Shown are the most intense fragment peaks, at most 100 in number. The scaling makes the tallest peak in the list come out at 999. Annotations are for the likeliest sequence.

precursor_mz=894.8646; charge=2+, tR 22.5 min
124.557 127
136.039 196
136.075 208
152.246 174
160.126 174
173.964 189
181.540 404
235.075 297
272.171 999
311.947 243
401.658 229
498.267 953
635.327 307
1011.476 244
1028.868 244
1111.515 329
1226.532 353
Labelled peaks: 272.171 = y2 +PR, 498.267 = y4 +PE, 635.327 = y5 +H, 235.075 = b2 +SM[Oxidation], 1111.515 = y9-CH4SO, 136.075 = Imm-Y
Sequence: SM[Oxidation]TYDTM[Oxidation]EYHPEPR (prob. 90%)
Modifications: oxidation on M2 and oxidation on M7; Calculated mass: 1787.7131 Da; Backbone bonds with an ion: 4 of 13; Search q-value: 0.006; Precursor neutral mass: 1787.715 Da

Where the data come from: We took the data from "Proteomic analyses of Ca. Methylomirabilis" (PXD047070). The sample is from Methylomirabilis (SeqCode). Biomass ground in liquid nitrogen, lysed with protease inhibitors, sonicated; proteins reduced, alkylated, trypsin digested, C18 desalted; nanoLC C18 80 min gradient, Orbitrap data-dependent acquisition, m/z 350-1200. Sample conditions: treatment: methane-dependent complete denitrification; method: LC-MS/MS data-dependent acquisition. Proteins were cut into peptides with trypsin. For these spectra the fragmentation method was HCD.